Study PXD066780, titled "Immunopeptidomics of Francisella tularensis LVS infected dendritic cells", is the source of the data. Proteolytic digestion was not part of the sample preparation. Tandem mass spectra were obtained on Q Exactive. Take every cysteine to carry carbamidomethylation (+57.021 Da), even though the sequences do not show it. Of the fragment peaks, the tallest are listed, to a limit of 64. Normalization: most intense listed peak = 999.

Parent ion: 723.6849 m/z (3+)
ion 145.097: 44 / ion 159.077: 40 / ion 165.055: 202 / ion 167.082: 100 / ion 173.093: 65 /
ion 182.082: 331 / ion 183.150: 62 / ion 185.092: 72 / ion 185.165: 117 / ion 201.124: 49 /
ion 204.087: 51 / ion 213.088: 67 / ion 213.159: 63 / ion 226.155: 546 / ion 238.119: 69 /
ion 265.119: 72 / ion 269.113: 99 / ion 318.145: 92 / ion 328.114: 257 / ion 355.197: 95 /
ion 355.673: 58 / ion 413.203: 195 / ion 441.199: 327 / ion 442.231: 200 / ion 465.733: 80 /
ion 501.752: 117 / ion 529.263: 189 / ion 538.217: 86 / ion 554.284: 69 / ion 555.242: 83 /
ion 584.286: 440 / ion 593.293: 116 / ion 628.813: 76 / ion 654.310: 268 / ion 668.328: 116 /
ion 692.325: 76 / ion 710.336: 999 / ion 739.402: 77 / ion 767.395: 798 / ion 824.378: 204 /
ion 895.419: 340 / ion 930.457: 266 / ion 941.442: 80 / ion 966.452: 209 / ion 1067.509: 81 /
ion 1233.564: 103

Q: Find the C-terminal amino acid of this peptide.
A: Y (tyrosine).

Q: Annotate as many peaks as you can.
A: int. AT-CO (145.097) | int. AT (173.093) | y1 (182.082) | a2 (183.150) | int. PD-CO (185.092) | int. PD (213.088) | int. PK (226.155) | y2 (269.113) | int. PDD (328.114) | int. PKE (355.197) | y6^2 (355.673) | a4 (413.203) | b4 (441.199) | int. DINV (442.231) | int. PKESS (529.263) | b5 (554.284) | int. PDDIN (555.242) | int. PDDINV (654.310) | b6 (668.328) | y6-H2O (692.325) | y6 (710.336) | a7 (739.402) | b7 (767.395) | y7 (824.378) | y8 (895.419) | b8 (930.457) | y9 (966.452) | y10 (1067.509)

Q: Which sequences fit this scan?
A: LPDDINVYATTAANPKESSY (confidence 99%)